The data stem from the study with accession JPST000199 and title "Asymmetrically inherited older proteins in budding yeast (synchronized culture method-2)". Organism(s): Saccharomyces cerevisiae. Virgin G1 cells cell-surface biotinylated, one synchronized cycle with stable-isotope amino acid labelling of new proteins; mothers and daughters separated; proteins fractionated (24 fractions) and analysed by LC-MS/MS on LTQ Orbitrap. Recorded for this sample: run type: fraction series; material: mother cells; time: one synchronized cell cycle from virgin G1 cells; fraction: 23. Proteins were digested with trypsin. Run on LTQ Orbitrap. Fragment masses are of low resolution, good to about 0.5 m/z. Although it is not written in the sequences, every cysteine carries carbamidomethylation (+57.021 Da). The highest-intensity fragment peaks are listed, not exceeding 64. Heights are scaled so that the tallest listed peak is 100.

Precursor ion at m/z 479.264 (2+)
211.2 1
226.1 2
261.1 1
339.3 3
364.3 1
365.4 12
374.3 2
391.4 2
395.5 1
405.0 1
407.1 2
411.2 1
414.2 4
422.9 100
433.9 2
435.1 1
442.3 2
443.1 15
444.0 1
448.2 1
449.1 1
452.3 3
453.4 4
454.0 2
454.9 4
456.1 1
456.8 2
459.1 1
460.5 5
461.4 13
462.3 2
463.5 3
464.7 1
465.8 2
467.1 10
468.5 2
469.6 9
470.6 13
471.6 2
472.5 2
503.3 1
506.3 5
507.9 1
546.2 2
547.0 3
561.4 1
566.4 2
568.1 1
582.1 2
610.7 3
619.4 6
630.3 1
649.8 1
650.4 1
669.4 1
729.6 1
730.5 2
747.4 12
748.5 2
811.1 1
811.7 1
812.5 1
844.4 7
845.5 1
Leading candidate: IPQINMNK
Confidence: very strong, 99%
Formula: C41H72N12O12S | Calculated mass: 956.5113 Da | Matched intensity: 50% | Bonds covered: 4 of 7 | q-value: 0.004 | Species: Saccharomyces cerevisiae
Peak labels:
506.3 y4
619.4 y5 +I
747.4 y6 +Q
844.4 y7 +P
422.9 y7^2
339.3 b3 +IPQ
452.3 b4 +I
470.6 p-18^2
748.5 y6 M+1
845.5 y7 M+1